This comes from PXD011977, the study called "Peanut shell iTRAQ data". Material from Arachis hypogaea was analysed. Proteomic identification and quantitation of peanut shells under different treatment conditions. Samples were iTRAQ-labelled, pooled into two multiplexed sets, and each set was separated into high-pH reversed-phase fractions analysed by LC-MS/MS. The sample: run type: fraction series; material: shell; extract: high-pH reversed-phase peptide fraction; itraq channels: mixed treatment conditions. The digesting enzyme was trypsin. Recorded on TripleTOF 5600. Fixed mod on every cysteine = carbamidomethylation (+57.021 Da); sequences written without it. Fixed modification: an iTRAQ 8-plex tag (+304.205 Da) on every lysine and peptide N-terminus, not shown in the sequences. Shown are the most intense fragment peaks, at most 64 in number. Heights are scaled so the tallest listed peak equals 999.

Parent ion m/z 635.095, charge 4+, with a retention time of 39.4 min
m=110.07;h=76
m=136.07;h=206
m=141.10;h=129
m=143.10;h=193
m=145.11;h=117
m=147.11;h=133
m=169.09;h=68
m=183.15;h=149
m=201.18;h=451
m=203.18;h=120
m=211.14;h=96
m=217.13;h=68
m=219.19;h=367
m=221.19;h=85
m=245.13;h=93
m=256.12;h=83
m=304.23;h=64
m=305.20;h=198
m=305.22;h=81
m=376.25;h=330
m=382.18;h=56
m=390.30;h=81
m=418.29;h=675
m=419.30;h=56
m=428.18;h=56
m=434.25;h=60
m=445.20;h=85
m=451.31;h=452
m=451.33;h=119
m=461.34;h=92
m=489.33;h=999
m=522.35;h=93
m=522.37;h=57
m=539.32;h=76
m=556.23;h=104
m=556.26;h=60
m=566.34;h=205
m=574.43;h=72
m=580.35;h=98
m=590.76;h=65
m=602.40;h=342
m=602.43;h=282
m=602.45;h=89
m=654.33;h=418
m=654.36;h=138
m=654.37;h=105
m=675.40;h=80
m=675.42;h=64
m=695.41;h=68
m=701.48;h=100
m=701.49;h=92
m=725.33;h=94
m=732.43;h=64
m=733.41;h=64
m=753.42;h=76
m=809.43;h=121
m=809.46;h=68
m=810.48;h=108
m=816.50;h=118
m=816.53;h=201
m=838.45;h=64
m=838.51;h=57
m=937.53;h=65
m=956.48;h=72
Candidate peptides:
  LAIVDPASGDQPLFNEDK - 99%
Mods: only the fixed ones | Molecular formula: C99[13C]14H181N27[15N]2O36 | Monoisotopic mass: 2536.3634 Da | Matched intensity: 35% | Bonds covered: 9 of 17 | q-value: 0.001 | Order not fixed by the main ion series: P6-L13, N15-E16
Labelled peaks:
  390.30 a1+
  418.29 b1+
  451.31 y1+
  461.34 a2+
  489.33 b2+
  566.34 y2+
  574.43 a3+
  602.43 b3+
  701.49 b4+
  809.43 y4+
  816.53 b5+
  956.48 y5+